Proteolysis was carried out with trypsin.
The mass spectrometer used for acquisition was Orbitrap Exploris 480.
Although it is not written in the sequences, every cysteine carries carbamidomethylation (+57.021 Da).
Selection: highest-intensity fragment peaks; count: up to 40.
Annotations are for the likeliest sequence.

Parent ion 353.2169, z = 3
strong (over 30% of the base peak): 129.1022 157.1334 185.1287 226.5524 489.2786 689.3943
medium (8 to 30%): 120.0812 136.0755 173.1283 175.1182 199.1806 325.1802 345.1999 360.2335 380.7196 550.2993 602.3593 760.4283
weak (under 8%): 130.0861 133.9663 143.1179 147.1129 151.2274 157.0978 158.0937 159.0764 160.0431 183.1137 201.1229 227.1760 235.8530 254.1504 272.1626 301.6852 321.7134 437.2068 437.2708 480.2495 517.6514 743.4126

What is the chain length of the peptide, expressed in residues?
It has 10 residues.

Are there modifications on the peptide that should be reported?
None to report.

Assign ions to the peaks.
m/z 175.1182: y1
m/z 360.2335: y3
m/z 489.2786: y4
m/z 602.3593: y5
m/z 301.6852: y5(2+)
m/z 689.3943: y6
m/z 345.1999: y6(2+)
m/z 760.4283: y7
m/z 380.7196: y7(2+)
m/z 254.1504: y7(3+)
m/z 185.1287: b2
m/z 158.0937: y1-NH3
m/z 743.4126: y7-NH3
m/z 157.1334: a2
m/z 159.0764: int AS
m/z 173.1283: int SI-CO
m/z 183.1137: int SI-H2O
m/z 199.1806: int LL-CO
m/z 201.1229: int SI
m/z 227.1760: int LL
m/z 272.1626: int LAS

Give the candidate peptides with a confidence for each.
ALLASIEGKR
Match confidence: almost certain